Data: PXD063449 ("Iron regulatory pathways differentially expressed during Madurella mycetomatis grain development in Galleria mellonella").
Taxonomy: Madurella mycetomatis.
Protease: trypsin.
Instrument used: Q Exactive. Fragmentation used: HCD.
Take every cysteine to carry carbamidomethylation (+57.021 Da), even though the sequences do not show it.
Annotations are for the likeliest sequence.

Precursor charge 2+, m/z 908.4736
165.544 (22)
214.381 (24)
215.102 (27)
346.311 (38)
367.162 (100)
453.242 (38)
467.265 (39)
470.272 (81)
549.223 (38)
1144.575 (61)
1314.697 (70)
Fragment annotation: 215.102 b2 | 453.242 y4-NH3 | 470.272 y4 | 1144.575 y9 | 1314.697 y11
Putative peptide: [Acetyl]-ATSTVGLINNWFPPTR
Confidence: 0.90
Modifications: acetylation on the N-terminus
Elemental formula: C83H126N22O24
Monoisotopic mass: 1814.9315 Da
Share of listed intensity explained: 52%
Cleavages seen: 4 of 15
Source protein: Steroid 5-alpha-reductase DET2 (MMYC01_207681, A0A175W0E3)
Protein positions: 2-17
Order taken from the database: A1-T2, S3-V5, G6-L7, I8-F12, P13-R16